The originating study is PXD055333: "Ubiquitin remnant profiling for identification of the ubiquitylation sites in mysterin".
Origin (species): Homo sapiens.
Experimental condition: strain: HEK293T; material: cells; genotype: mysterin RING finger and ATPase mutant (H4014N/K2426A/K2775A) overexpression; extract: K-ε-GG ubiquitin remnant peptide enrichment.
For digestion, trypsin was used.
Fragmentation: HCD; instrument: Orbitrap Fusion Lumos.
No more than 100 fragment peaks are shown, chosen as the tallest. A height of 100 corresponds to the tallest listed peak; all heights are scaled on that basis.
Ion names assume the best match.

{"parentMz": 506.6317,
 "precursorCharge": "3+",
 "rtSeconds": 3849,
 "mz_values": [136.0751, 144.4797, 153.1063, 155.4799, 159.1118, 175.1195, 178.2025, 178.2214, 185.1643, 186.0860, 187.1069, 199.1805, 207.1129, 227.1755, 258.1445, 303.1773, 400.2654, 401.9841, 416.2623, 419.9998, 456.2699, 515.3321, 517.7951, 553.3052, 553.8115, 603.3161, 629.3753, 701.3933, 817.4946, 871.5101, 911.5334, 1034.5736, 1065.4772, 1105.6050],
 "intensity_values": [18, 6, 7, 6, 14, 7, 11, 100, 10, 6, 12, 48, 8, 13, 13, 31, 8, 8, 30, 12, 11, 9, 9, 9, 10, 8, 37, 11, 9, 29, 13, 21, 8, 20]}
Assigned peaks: 175.1195: y1; 303.1773: y3; 416.2623: y4; 515.3321: y5; 629.3753: y6; 871.5101: y7; 1034.5736: y8; 517.7951: y8 2+; 1105.6050: y9; 553.3052: y9 2+; 227.1755: b2; 199.1805: a2; 159.1118: int(SV-CO); 187.1069: int(SV); 258.1445: int(SVA); 136.0751: imm(Y); 553.8115: y9 2+ M+1
Shortlist:
1) LLSVAYK(gg)NVIGAR, probability 99%
Modified residues: a diglycine remnant of ubiquitin on K7; Elemental formula: C68H116N20O19; Calculated mass: 1516.8726 Da; Matched intensity: 58%; Cleavages seen: 9 of 12; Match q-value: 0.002; Measured neutral mass: 1516.873 Da; Cleavage: one end was not made by the enzyme